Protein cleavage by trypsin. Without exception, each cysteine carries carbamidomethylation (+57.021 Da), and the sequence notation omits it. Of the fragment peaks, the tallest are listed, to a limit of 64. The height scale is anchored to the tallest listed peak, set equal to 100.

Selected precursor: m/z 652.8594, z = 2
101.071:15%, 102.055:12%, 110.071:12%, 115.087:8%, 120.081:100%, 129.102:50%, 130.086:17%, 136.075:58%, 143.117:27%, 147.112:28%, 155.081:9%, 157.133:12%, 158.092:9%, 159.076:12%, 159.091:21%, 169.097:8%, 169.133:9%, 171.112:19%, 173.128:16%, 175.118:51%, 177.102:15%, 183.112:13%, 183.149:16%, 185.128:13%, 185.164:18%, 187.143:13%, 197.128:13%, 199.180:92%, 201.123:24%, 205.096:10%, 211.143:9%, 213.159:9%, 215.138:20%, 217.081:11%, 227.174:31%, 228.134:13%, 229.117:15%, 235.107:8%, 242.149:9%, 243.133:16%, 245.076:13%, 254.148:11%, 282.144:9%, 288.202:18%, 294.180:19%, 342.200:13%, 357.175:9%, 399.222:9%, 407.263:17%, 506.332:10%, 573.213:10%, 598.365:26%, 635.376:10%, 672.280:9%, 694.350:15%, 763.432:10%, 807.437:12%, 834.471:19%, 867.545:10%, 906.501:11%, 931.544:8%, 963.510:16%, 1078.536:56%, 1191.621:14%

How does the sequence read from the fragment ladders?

A neutral mass of 1303.704 Da follows from the precursor at m/z 652.8594 with charge 2+.

Here is the y series, read from the C-terminus and starting from water plus a proton (19.018):
y1 147.112: +128.094 = K
y2 294.180: +147.068 = F
y3 407.263: +113.083 = L/I
y4 506.332: +99.069 = V
y5 635.376: +129.044 = E
y6 763.432: +128.056 = Q
y7 834.471: +71.039 = A
y8 963.510: +129.039 = maybe E
y9 1078.536: +115.026 = D
y10 1191.621: +113.085 = L/I
Subtract the last y ion from the whole peptide (MH+): 113.09 = L/I

b-ion series, N-terminus onward, starting at 1.007 (a proton):
b2 227.174: +226.167 = maybe L/I + L/I
b3 342.200: +115.026 = D

These singly charged ions give only part of the sequence: LLD[129.039 Da]AQEVLFK. Leu and Ile weigh the same, so both are written L.

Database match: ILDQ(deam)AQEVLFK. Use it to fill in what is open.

129.039 = Q(deam) (calculated 129.043)
The whole peptide comes to 1303.702 Da, against 1303.704 measured.

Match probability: 0.99
Peak labels: immonium Q at 101.071, immonium E at 102.055, immonium F at 120.081, y1-H2O at 129.102, y1-NH3 at 130.086, y1 at 147.112, a2 at 199.180, b2 at 227.174, y2 at 294.180, b3 at 342.200, internal QEV at 357.175, y3 at 407.263, y4 at 506.332, y5 at 635.376, y6 at 763.432, y7 at 834.471, y8 at 963.510, y9 at 1078.536, y10 at 1191.621